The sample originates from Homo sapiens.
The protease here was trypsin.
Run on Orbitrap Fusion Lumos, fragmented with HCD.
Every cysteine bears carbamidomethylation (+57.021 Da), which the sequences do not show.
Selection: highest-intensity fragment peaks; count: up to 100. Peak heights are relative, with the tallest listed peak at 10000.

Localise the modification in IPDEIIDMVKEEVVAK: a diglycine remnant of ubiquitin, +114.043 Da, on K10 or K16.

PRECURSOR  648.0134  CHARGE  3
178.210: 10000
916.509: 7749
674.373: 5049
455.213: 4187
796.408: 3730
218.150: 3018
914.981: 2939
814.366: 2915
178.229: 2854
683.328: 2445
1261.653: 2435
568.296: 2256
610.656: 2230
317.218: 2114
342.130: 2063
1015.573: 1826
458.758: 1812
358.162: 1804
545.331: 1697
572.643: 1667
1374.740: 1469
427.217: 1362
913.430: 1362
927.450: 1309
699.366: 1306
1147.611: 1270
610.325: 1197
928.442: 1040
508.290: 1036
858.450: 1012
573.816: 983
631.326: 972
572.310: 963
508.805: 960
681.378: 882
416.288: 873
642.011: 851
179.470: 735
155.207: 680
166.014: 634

IPDEIIDMVK[+114.0429]EEVVAK, with K10 as the site. Fits K10, not K16: y2 at 218.150, y3 at 317.218 and y6 at 674.373.

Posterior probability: 99%
Labelled peaks: [(916.509, "y7"), (674.373, "y6"), (455.213, "b4"), (796.408, "b7"), (218.150, "y2"), (914.981, "y15++"), (683.328, "int(PDEIID)"), (1261.653, "y10"), (568.296, "b5"), (317.218, "y3"), (342.130, "int(PDE)"), (1015.573, "y8"), (458.758, "y7++"), (358.162, "int(DEI)"), (545.331, "y5"), (1374.740, "y11"), (427.217, "a4"), (927.450, "b8"), (508.290, "y8++"), (573.816, "y9++"), (631.326, "y10++"), (681.378, "b6"), (416.288, "y4"), (642.011, "precursor-H2O+++")]